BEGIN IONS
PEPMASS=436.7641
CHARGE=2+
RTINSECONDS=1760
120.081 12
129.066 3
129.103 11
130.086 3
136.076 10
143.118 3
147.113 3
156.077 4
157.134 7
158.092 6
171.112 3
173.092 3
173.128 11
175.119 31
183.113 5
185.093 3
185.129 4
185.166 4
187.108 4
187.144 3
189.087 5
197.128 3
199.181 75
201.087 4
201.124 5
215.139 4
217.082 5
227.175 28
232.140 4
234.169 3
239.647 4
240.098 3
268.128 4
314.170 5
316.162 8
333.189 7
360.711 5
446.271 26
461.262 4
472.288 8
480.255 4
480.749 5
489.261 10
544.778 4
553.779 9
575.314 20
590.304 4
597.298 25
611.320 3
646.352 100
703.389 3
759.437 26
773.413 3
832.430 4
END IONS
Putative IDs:
  ILAELTGR (0.99)
Mods: none
Molecular formula: C38H69N11O12
Intensity explained: 65%
Cleavages seen: 7 of 7
Observed mass: 871.514 Da
Cleavage: one end was not made by the enzyme
Order taken from the database: none
Ion assignments: internal LA-CO 157.134 | y1-NH3 158.092 | internal AE-CO 173.092 | y1 175.119 | internal LA 185.129 | internal LT-CO 187.144 | internal LT-H2O 197.128 | a2 199.181 | internal AE 201.087 | internal LT 215.139 | b2 227.175 | y2 232.140 | internal LAE 314.170 | y3-NH3 316.162 | y3 333.189 | y4 446.271 | y5 575.314 | y6 646.352 | y7 759.437

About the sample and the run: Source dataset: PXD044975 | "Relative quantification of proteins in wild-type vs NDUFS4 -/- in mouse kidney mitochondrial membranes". The sample is from Mus musculus. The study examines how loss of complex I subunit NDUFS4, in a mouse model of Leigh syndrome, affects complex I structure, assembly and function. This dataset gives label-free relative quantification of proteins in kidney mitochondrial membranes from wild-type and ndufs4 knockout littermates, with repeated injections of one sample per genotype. Proteins were proteolysed with trypsin. Acquisition: HCD on Q Exactive HF.